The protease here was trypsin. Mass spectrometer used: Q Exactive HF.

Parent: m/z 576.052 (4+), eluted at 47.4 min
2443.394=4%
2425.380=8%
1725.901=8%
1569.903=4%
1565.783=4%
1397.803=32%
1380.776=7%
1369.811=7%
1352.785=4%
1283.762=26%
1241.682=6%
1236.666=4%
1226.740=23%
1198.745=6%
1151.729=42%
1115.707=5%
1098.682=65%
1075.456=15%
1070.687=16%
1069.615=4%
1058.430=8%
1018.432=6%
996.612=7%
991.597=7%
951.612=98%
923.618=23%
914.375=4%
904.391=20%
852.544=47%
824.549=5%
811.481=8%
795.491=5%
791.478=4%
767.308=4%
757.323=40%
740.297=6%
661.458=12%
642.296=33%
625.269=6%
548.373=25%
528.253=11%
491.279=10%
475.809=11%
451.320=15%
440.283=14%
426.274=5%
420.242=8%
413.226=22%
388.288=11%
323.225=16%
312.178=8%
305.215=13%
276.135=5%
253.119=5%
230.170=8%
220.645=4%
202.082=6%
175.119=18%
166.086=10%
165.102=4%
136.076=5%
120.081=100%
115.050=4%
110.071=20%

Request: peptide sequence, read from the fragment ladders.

The precursor has m/z 576.052 and charge 4+, which gives a neutral mass of 2300.179 Da.

With water plus a proton (19.018) as the starting point, the y ladder from the C-terminus reads:
y1 175.119: +156.101 = R
y2 312.178: +137.059 = H
y3 413.226: +101.048 = T
y4 528.253: +115.027 = D
y5 642.296: +114.043 = N
y6 757.323: +115.027 = D
y7 904.391: +147.068 = F
y8 1018.432: +114.041 = N
y9 1075.456: +57.024 = G
Last y ion to whole peptide (MH+): 1225.73 = residues left unassigned

Reading from the N-terminal end, the b series starts at a proton (1.007):
b1 420.242: +419.235 = D with the terminal +304.21
b2 852.544: +432.302 = K(+304.21)
b3 951.612: +99.068 = V
b4 1098.682: +147.070 = F
b5 1226.740: +128.058 = Q
b6 1283.762: +57.022 = G
b7 1397.803: +114.041 = N

Calculated mass 2300.179 Da; matched peptide (+304.21)-DK(+304.21)VFQGNFDNDTHR.

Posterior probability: 0.99
Ion assignments: y1 = 175.119, y2 = 312.178, y3 = 413.226, y4 = 528.253, y5 = 642.296, y6 = 757.323, y7 = 904.391, y8 = 1018.432, y9 = 1075.456, b1 = 420.242, b2 = 852.544, b3 = 951.612, b4 = 1098.682, b5 = 1226.740, b6 = 1283.762, b7 = 1397.803, y5-NH3 = 625.269, y6-NH3 = 740.297, y9-NH3 = 1058.430, b7-NH3 = 1380.776, a2 = 824.549, a3 = 923.618, a4 = 1070.687, a5 = 1198.745, a7 = 1369.811, internal FQ = 276.135, imm H = 110.071, imm F = 120.081, tag ion = 305.215